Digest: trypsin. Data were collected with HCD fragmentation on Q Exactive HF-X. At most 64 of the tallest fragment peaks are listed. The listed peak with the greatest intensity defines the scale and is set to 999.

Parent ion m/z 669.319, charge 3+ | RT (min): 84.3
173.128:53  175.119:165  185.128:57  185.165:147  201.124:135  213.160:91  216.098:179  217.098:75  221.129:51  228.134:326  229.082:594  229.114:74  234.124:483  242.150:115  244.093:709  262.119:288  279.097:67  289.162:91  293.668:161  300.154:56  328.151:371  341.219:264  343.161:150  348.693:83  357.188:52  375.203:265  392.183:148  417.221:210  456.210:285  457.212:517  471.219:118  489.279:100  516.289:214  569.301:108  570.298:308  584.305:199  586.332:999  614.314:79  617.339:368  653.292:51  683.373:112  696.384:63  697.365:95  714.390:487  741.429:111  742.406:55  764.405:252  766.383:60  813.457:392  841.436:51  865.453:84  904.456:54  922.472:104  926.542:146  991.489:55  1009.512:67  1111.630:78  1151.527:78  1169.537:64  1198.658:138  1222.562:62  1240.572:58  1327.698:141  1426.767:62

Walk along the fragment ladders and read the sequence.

Taking the precursor at m/z 669.319 with its charge of 3+, we get a neutral mass of 2004.935 Da.

y series read C-terminus first; origin at water plus a proton (19.018):
y1 175.119: +156.101 = R
y2 289.162: +114.043 = N
y3 417.221: +128.059 = Q
y4 516.289: +99.068 = V
y5 617.339: +101.050 = T
y6 764.405: +147.066 = F
y7 865.453: +101.048 = T
y8 922.472: +57.019 = G
y9 1009.512: +87.040 = S
y11 1169.537: +160.025 = a gap that could be C + G
y12 1240.572: +71.035 = A
From the final y ion to the full peptide (MH+): 765.37 = an unassigned stretch

With a proton (1.007) as the starting point, the b ladder from the N-terminus reads:
b2 262.119: +261.112 = a gap that could be F + N
b3 375.203: +113.084 = L/I
b5 653.292: +278.089 = a gap that could be D + Y, or F + M, or M + M(+15.99)
b6 766.383: +113.091 = L/I

These singly charged ions give only part of the sequence: [261.112 Da]L[278.089 Da]LA[160.025 Da]SGTFTVQNR. L = Leu or Ile.

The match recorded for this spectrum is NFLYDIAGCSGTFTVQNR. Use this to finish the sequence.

NF weighs 261.111, for the gap of 261.112.
YD weighs 278.090, for the gap of 278.089.
GC weighs 160.031, for the gap of 160.025.
Its calculated mass is 2004.936 Da, and the precursor gives 2004.935.

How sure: very strong
Peak annotations:
234.124: a2
617.339: y5
262.119: b2
375.203: b3
764.405: y6
516.289: y4
417.221: y3
175.119: y1
392.183: internal-LYD
242.150: internal-IAG
922.472: y8
289.162: y2
865.453: y7
1151.527: y11-H2O
1009.512: y9
1169.537: y11
1222.562: y12-H2O
766.383: b6
1240.572: y12
300.154: internal-DIA
991.489: y9-H2O
904.456: y8-H2O
357.188: b3-H2O
653.292: b5